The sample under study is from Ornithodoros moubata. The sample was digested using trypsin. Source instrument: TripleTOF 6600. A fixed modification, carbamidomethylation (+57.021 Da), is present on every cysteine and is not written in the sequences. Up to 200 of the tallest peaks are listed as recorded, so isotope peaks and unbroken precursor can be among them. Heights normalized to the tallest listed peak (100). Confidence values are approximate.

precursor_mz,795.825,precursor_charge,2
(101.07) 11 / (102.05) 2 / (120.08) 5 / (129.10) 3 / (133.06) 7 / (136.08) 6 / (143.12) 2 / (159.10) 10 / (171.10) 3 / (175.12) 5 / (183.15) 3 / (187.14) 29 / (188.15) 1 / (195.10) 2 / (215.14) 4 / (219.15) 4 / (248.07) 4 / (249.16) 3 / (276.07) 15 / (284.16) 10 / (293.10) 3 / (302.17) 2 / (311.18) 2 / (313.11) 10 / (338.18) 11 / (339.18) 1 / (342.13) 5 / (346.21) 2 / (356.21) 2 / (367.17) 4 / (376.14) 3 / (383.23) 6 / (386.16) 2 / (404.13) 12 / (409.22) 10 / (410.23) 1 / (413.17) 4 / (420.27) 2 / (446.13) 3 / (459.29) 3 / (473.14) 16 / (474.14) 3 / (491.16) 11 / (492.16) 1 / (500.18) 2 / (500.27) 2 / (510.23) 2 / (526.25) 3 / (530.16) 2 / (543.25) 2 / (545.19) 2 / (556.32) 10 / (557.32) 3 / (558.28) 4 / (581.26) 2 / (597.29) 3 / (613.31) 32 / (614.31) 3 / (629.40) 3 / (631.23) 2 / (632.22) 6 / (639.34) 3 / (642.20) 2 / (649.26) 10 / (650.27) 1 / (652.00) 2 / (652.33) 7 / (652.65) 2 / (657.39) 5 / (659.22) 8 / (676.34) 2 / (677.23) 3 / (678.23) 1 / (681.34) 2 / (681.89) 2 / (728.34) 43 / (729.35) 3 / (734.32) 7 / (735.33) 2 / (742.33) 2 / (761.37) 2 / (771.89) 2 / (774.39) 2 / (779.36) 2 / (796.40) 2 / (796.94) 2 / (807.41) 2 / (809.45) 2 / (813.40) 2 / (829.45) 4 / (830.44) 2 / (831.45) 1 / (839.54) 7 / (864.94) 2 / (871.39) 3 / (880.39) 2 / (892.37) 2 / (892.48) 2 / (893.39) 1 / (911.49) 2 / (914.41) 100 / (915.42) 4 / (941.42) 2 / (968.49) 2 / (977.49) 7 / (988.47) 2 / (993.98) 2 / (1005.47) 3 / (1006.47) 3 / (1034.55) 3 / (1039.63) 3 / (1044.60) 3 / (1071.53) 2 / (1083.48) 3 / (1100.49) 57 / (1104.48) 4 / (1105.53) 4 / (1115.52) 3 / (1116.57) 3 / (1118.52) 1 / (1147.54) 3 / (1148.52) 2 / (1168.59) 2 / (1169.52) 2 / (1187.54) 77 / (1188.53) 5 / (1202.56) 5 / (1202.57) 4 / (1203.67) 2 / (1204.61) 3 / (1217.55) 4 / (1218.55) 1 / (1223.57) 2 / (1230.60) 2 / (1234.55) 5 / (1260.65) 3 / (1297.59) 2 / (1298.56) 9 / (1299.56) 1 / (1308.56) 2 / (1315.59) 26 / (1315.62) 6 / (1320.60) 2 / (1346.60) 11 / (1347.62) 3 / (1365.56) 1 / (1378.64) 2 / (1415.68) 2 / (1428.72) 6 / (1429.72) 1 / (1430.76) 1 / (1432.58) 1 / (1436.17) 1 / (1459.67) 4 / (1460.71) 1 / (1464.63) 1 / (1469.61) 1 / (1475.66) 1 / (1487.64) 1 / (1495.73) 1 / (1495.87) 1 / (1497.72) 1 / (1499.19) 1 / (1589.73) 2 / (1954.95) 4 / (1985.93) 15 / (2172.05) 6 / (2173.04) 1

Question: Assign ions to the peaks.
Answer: 175.12 = y1 +R, 338.18 = y2 +Y, 409.22 = y3 +A, 613.31 = y5 +GF, 728.34 = y6 +D, 914.41 = y7 +W, 1100.49 = y8 +W, 1187.54 = y9 +S, 1315.59 = y10 +Q, 276.07 = b2 +DC, 404.13 = b3 +Q, 491.16 = b4 +S, 677.23 = b5 +W, 1083.48 = y8-NH3, 1169.52 = y9-H2O, 1297.59 = y10-H2O, 1298.56 = y10-NH3, 473.14 = b4-H2O, 659.22 = b5-H2O, 248.07 = a2, 101.07 = Q immonium, 120.08 = F immonium, 136.08 = Y immonium, 339.18 = y2 iso1, 410.23 = y3 iso1, 474.14 = b4-H2O iso1, 492.16 = b4 iso1, 614.31 = y5 iso1, 678.23 = b5 iso1, 729.35 = y6 iso1, 915.42 = y7 iso1, 1188.53 = y9 iso1, 1299.56 = y10-NH3 iso1

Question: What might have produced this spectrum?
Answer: DCQSWWDGFAYR
P(correct): 0.99

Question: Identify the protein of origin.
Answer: Phospholipase A2 (M9W8K4), residues 188 to 199.

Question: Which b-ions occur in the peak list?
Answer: b2, b3, b4 and b5.

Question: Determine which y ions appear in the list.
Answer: y1, y2, y3, y5, y6, y7, y8, y9 and y10.

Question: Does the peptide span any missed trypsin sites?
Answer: Missed sites: 0.